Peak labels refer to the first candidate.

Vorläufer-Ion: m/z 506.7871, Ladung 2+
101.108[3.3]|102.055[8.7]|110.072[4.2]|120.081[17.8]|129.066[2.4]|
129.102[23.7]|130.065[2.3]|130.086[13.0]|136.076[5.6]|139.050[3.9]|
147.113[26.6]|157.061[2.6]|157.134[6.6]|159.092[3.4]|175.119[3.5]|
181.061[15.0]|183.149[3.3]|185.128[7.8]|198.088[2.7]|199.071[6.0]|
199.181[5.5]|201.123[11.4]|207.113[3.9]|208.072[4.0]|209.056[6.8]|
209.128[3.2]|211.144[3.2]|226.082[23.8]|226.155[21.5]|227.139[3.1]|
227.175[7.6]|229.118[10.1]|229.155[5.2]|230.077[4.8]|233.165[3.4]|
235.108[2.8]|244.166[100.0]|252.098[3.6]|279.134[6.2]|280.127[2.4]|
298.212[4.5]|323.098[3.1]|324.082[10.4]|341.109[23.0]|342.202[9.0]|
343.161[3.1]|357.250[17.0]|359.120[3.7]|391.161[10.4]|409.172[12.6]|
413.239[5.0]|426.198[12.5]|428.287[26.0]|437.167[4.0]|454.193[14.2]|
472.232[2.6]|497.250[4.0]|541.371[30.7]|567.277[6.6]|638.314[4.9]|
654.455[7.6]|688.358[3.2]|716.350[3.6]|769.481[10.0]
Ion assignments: 147.11 (y1+), 244.17 (y2+), 357.25 (y3+), 428.29 (y4+), 541.37 (y5+), 654.46 (y6+), 769.48 (y7+), 359.12 (b3+), 129.10 (y1-H2O+), 130.09 (y1-NH3+), 226.16 (y2-H2O+), 227.14 (y2-NH3+), 226.08 (b2-H2O+), 341.11 (b3-H2O+), 454.19 (b4-H2O+), 567.28 (b5-H2O+), 638.31 (b6-H2O+), 102.06 (a1+), 157.13 (int LA-CO), 183.15 (int LP-CO), 185.13 (int LA), 199.18 (int LL-CO), 201.12 (int DL-CO), 211.14 (int LP), 227.18 (int LL), 229.12 (int DL), 230.08 (int ND), 298.21 (int LLA), 342.20 (int DLL), 343.16 (int NDL), 413.24 (int DLLA), 101.11 (imm(K))
Putative peptide: ENDLLALPK [99%]
PTMs: none; Chemical formula: C45H77N11O15; Mass error: -0.4 ppm; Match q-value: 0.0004; Protein's organism: Brugia malayi; Measured neutral mass: 1011.560 Da

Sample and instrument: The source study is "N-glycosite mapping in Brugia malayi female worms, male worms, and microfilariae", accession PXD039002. In terms of species, the sample is from Brugia malayi. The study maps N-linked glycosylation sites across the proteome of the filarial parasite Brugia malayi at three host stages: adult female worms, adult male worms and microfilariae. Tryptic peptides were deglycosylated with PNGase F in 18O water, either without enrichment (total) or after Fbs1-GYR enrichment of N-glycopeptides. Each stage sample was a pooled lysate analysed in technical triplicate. Conditions of this sample: material: microfilariae; time: microfilariae; treatment: PNGase F deglycosylation in 18O water; extract: total tryptic peptides (no enrichment). Digestion was done with trypsin. Spectra from Q Exactive, fragmentation method HCD.